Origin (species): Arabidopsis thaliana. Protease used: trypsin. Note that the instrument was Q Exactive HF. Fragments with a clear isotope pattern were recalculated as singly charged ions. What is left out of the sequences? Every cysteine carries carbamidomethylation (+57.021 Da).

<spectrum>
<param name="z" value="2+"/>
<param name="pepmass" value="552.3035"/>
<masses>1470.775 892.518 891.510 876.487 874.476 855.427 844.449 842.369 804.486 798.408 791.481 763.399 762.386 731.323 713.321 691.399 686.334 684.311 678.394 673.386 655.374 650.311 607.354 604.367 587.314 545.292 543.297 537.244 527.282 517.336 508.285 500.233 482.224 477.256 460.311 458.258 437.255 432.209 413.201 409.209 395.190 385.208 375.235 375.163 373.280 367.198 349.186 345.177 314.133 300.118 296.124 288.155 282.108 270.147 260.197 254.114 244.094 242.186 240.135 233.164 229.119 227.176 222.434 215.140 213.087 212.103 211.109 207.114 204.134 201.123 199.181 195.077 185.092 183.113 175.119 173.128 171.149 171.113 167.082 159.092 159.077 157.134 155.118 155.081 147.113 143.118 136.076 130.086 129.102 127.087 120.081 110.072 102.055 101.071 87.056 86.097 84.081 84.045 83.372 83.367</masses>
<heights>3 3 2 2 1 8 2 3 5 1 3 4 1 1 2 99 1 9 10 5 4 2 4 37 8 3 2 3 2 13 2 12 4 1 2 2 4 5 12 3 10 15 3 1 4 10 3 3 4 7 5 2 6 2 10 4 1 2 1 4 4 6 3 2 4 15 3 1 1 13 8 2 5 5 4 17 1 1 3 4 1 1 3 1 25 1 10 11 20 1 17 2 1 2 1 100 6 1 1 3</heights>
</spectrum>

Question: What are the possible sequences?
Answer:
* [Gln->pyro-Glu]-QTSLSSGSLIK | 90%

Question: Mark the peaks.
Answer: 147.11 -> y1; 260.20 -> y2; 373.28 -> y3; 460.31 -> y4; 517.34 -> y5; 604.37 -> y6; 691.40 -> y7; 804.49 -> y8; 891.51 -> y9; 213.09 -> b2; 300.12 -> b3; 413.20 -> b4; 500.23 -> b5; 731.32 -> b8; 129.10 -> y1-18; 130.09 -> y1-17; 242.19 -> y2-18; 673.39 -> y7-18; 874.48 -> y9-17; 437.26 -> y9-18^2; 195.08 -> b2-18; 282.11 -> b3-18; 395.19 -> b4-18; 482.22 -> b5-18; 713.32 -> b8-18; 84.05 -> a1; 185.09 -> a2; 385.21 -> a4; 543.30 -> precursor-18^2; 173.13 -> internal-SL-28; 183.11 -> internal-SL-18; 199.18 -> internal-LI-28; 201.12 -> internal-SL; 227.18 -> internal-LI; 270.15 -> internal-SLS-18; 288.16 -> internal-SLS; 345.18 -> internal-LSSG; 84.08 -> immonium K-17; 86.10 -> immonium L/I; 101.07 -> immonium Q

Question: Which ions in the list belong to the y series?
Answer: y1, y2, y3, y4, y5, y6, y7, y8 and y9.

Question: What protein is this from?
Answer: Hexokinase-1 (HXK1, Q42525), residues 182 to 192.

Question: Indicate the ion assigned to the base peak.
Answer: The peak at m/z 86.097 is the ion immonium L/I, which here means the immonium ion of leucine or isoleucine.

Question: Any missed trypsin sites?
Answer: No missed sites.